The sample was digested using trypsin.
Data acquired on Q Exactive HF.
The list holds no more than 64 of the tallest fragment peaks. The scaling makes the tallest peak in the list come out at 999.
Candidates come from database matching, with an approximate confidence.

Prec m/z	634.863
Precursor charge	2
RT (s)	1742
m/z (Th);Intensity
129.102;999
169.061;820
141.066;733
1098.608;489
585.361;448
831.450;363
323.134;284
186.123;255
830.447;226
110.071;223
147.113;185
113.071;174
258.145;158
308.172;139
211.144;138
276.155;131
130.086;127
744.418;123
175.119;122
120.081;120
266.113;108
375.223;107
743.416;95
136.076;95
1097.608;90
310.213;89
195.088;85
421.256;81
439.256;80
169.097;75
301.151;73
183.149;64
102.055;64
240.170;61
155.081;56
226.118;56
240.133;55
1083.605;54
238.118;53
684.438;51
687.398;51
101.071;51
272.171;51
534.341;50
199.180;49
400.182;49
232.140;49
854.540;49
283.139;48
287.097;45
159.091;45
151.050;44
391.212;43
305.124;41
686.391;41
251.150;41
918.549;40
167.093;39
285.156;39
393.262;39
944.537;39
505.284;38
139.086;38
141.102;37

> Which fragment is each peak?
imm. E (102.055), y1-H2O (129.102), y1-NH3 (130.086), y1 (147.113), b2-NH3 (169.097), b2 (186.123), y2-H2O (258.145), y2 (276.155), b3-H2O (283.139), int NGL (285.156), int DNG (287.097), b3 (301.151), int LVP (310.213), y3 (375.223), b8²⁺ (391.212), int DNGL (400.182), int PLVE (439.256), y5 (585.361), y8 (854.540), y10 (1083.605)

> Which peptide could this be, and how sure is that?
GKDNGLVPLVEK (almost certain, 99%)

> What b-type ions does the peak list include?
b2, b3 and b8.